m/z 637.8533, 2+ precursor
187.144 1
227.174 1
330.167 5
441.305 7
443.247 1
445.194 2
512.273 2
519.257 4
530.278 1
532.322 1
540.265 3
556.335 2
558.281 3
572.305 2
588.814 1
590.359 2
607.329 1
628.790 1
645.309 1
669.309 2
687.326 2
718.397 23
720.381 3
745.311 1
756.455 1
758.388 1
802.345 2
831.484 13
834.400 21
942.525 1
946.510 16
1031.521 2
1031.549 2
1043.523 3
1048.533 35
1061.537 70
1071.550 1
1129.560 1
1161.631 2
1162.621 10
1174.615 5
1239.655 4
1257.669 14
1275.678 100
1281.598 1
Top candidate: LLK[hydroxyisobutyryl]DSLDAWK - very likely, 90%
Modified residues: hydroxyisobutyrylation on K3
Molecular formula: C59H95N13O18
Calculated mass: 1273.6918 Da
Mass error: +0.2 ppm
Cleavages seen: 6 of 9
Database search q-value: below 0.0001
Species: Mus musculus
Measured neutral mass: 1273.692 Da
Ions assigned:
* 227.174 = b2
* 441.305 = b3
* 519.257 = y4
* 556.335 = b4
* 572.305 = y9-H2O^2
* 756.455 = b6
* 834.400 = y7
* 942.525 = b8
* 1031.521 = y8-NH3
* 1048.533 = y8
* 1161.631 = y9

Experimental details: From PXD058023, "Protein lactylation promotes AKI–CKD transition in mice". The sample material stems from Mus musculus. The study asks whether protein lactylation drives the transition from acute kidney injury to chronic kidney disease in mice. Severe and moderate ischemic AKI models (35 or 25 min bilateral renal ischemia) were compared, and the lactylome of kidney tissue was profiled over time after injury. Recorded for this sample: material: kidney. Protease used: trypsin. Tandem mass spectra were obtained on timsTOF Pro. Charge deconvolution was applied to those fragments whose charge was readable.